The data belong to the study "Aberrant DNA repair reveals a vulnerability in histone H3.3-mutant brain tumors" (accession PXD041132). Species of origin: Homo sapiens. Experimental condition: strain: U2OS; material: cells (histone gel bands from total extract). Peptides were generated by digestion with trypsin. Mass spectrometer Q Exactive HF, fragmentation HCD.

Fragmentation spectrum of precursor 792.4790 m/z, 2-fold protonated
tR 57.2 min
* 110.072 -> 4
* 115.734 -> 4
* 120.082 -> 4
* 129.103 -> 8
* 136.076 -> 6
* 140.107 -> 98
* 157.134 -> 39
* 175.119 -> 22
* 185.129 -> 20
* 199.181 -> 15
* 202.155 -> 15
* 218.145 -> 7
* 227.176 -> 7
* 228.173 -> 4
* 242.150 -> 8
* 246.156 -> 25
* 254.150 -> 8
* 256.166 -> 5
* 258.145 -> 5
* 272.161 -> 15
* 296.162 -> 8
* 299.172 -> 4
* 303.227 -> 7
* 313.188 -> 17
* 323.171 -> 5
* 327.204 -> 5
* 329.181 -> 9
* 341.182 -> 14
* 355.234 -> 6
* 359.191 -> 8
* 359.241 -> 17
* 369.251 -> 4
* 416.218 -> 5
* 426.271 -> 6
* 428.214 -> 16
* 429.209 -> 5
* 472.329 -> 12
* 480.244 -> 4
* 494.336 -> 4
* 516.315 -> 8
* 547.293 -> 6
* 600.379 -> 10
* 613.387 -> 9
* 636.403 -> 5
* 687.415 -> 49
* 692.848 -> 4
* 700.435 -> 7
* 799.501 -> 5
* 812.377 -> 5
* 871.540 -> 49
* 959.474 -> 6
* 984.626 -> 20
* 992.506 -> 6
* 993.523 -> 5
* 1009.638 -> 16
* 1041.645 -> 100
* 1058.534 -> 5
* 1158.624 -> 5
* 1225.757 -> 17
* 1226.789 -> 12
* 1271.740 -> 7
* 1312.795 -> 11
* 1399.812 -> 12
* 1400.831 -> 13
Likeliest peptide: ALSSK[Propionyl]GLK[Propionyl]SQLIAR 90%
Mods: propionylation on K5 and propionylation on K8 | Molecular formula: C70H126N20O21 | Bonds covered: 12 of 13 | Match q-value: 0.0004 | From protein: Cell division cycle and apoptosis regulator protein 1 (CCAR1, Q8IX12) | Protein positions: 652-665 | Observed mass: 1582.943 Da | Residues whose order the peaks leave open: A1-L2
Assigned peaks:
157.134 → a2
175.119 → y1
185.129 → b2
199.181 → internal LI-CO
227.176 → internal LI
242.150 → internal K[Propionyl]G
246.156 → y2
254.150 → b3-H2O
272.161 → b3
329.181 → internal SK[Propionyl]G
341.182 → b4-H2O
355.234 → internal K[Propionyl]GL
359.191 → b4
359.241 → y3
416.218 → internal SSK[Propionyl]G
426.271 → internal QLIA
472.329 → y4
600.379 → y5
613.387 → y10(2+)
687.415 → y6
871.540 → y7
984.626 → y8
1041.645 → y9
1225.757 → y10
1312.795 → y11